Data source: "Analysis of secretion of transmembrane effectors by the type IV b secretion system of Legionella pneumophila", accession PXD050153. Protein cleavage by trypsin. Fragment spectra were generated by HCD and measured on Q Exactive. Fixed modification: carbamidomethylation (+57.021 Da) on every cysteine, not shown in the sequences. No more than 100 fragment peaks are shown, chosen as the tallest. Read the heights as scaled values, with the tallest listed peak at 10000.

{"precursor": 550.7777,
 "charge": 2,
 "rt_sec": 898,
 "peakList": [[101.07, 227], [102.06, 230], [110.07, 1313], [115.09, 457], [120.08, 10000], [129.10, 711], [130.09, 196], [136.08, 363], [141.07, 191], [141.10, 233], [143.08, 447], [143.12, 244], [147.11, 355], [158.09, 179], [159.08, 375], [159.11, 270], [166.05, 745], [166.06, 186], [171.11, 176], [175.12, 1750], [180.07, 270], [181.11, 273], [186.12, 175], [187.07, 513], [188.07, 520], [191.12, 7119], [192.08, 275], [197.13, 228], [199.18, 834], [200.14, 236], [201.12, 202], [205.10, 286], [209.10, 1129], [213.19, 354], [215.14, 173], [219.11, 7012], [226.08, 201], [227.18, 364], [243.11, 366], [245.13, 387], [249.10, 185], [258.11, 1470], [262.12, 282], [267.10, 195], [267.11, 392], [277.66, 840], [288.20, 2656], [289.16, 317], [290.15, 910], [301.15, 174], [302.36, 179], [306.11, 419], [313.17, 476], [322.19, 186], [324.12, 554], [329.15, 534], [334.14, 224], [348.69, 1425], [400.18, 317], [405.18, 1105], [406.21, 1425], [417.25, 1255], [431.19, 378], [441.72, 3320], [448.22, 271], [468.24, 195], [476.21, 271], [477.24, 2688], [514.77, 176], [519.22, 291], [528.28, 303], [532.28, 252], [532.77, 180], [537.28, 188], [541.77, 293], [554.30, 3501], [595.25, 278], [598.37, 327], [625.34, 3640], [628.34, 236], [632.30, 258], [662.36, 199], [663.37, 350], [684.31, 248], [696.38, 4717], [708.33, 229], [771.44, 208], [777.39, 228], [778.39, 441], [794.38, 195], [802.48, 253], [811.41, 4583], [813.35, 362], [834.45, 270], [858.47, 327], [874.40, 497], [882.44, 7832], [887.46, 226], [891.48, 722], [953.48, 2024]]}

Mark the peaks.
imm(E) 102.06, imm(H) 110.07, int(AA-28) 115.09, imm(F) 120.08, int(AA) 143.08, y1-17 158.09, int(AD-28) 159.08, y1 175.12, int(AH-28) 181.11, int(AD) 187.07, a2 191.12, int(AH) 209.10, b2 219.11, int(HE-18) 249.10, int(AAD) 258.11, int(HE) 267.11, y2 288.20, b3 290.15, y5(2+) 313.17, int(AADA) 329.15, y6(2+) 348.69, b4 405.18, y7(2+) 406.21, y3 417.25, y8(2+) 441.72, a5 448.22, y9-18(2+) 468.24, b5 476.21, y9(2+) 477.24, y4-17 537.28, prec-18(2+) 541.77, y4 554.30, y5 625.34, b7 684.31, y6 696.38, y7-17 794.38, y7 811.41, b8 813.35, y8 882.44, y9 953.48

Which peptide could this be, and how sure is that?
FAADAAHELR, secure, 99%